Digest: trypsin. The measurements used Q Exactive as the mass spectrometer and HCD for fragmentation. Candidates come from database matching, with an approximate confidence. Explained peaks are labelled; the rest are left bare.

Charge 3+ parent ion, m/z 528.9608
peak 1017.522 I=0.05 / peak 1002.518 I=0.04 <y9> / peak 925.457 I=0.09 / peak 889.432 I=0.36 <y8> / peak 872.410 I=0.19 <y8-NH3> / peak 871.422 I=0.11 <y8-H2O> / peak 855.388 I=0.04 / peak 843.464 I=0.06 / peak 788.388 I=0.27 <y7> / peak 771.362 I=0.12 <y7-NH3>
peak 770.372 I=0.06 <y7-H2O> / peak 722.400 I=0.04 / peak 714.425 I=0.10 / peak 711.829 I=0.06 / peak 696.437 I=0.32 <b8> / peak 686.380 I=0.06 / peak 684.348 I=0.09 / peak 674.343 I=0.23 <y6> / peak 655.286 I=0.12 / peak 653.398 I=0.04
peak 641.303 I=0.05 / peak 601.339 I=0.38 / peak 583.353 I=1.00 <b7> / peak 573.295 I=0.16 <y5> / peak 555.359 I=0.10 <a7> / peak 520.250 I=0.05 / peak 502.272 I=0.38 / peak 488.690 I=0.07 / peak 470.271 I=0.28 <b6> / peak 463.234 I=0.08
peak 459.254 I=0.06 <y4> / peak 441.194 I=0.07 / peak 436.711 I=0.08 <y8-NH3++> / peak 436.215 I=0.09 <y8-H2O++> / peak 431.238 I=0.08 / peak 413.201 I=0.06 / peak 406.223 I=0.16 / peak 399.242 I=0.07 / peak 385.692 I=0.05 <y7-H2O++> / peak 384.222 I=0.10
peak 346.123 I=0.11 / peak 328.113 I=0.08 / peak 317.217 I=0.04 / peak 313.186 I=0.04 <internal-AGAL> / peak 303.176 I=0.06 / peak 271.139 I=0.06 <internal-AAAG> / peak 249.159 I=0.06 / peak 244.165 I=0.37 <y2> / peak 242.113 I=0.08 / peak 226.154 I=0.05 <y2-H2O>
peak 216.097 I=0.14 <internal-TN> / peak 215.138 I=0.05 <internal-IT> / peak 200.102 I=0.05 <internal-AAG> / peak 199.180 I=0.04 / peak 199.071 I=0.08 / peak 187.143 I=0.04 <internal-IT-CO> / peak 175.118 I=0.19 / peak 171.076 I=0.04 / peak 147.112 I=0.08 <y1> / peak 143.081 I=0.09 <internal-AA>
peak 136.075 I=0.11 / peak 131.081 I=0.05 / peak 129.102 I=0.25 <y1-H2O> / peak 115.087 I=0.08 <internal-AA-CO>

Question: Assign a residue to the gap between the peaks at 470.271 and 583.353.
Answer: The residue matching the gap of 113.082 is leucine or isoleucine (L/I), residue mass 113.084.

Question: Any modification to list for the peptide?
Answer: Nope.

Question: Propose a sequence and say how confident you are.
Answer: KAAAGALITNTNSQPK
Reliability: very high, 99%

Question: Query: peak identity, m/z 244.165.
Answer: That peak, m/z 244.165, is y2: the last 2 residues (PK), charge 1+.